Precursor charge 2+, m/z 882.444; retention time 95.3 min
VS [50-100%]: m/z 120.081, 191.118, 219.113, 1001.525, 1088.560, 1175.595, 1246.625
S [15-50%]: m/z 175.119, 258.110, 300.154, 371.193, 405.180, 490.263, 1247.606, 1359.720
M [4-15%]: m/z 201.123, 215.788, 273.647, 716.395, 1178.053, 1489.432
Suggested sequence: FAADLASSPTLSELADR (prob. 0.90)
Chemical formula: C76H122N20O28
Bond coverage: 7 of 16
Source protein: Cobyrinate a,c-diamide synthase (cbiA, A0A384L560)
Location: 296-312
Organism: Haloferax volcanii
Observed mass: 1762.873 Da
Order not shown by the fragments: F1-A2, A3-D4, P9-D16
Peak assignments: y1+ +R at 175.119, y9+ at 1001.525, y10+ +S at 1088.560, y11+ +S at 1175.595, y12+ +A at 1246.625, y13+ +L at 1359.720, b2+ +FA at 219.113, b4+ +AD at 405.180, a2+ at 191.118, int LS at 201.123, int AAD at 258.110, int ADL at 300.154, int AADL at 371.193, immonium F at 120.081

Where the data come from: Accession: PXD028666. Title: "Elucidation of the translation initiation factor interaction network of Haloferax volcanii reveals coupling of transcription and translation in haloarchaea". The sample derives from Haloferax volcanii. Recorded for this sample: material: cytoplasmic extract, nickel affinity eluate; extract: His6-tag co-affinity isolation, tryptic digest. Protease: trypsin. Instrument: LTQ Orbitrap Velos (fragmentation by HCD).